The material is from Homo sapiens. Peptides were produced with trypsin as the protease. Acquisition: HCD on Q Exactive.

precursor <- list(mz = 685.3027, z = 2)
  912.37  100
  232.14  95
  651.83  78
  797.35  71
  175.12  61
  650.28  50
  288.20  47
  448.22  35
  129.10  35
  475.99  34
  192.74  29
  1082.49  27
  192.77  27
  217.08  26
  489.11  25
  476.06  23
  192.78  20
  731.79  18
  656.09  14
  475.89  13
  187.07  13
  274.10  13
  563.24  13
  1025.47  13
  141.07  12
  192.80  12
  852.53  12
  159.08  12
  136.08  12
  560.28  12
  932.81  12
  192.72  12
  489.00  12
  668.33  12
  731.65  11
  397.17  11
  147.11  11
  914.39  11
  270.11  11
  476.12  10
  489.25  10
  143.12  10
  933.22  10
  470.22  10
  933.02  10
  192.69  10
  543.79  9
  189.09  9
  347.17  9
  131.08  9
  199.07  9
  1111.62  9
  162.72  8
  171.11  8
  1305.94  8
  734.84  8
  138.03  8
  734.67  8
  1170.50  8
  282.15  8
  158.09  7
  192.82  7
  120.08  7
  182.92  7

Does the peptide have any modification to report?
Yes. To report: deamidation on N11.

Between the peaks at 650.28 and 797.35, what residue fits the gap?
The observed gap, 147.07, agrees with the residue mass of phenylalanine (F), 147.07.

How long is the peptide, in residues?
Residues: 13.

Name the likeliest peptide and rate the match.
1. ASEGLDFSDTN[Deamidated]GR (0.99)

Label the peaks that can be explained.
m/z 175.12: y1 +R
m/z 232.14: y2 +G
m/z 347.17: y3 +N[Deamidated]
m/z 448.22: y4 +T
m/z 563.24: y5 +D
m/z 650.28: y6 +S
m/z 797.35: y7 +F
m/z 912.37: y8 +D
m/z 1025.47: y9 +L
m/z 1082.49: y10 +G
m/z 159.08: b2 +AS
m/z 158.09: y1-NH3
m/z 141.07: b2-H2O
m/z 270.11: b3-H2O
m/z 131.08: a2
m/z 143.12: int. GL-CO
m/z 171.11: int. GL
m/z 187.07: int. EG
m/z 189.09: int. SE-CO
m/z 199.07: int. SE-H2O
m/z 217.08: int. SE
m/z 274.10: int. SEG
m/z 120.08: imm(F)

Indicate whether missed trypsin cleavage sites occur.
It has none.